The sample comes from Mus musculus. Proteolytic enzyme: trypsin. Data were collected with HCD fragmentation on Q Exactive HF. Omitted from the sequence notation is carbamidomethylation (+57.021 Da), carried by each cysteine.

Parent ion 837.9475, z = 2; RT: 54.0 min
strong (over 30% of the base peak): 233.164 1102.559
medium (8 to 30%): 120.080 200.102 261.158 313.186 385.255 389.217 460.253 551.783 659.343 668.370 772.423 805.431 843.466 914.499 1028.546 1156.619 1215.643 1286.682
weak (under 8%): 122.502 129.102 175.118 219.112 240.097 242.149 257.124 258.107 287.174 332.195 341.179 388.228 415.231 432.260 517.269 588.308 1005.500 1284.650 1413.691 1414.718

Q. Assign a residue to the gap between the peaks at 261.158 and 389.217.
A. The residue matching the gap of 128.059 is glutamine (Q), residue mass 128.059.

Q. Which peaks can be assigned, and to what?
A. 175.118 y1; 385.255 y3; 668.370 y6; 805.431 y7; 1005.500 y9; 1102.559 y10; 551.783 y10++; 1215.643 y11; 1286.682 y12; 261.158 b2; 389.217 b3; 460.253 b4; 233.164 a2; 432.260 a4; 200.102 internal QA; 242.149 internal LQ; 313.186 internal LQA; 120.080 immonium F

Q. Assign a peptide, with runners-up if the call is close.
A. FLQALPAEHGPEPLR, probability 0.99

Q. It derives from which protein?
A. Chromodomain-helicase-DNA-binding protein 1-like (Chd1l, Q9CXF7), residues 8 to 22.

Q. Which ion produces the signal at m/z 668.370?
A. m/z 668.370 is due to y6, that is, the last 6 residues (GPEPLR), charge 1+.

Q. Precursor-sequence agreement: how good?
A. Expected m/z 837.9517; deviation -5.1 ppm.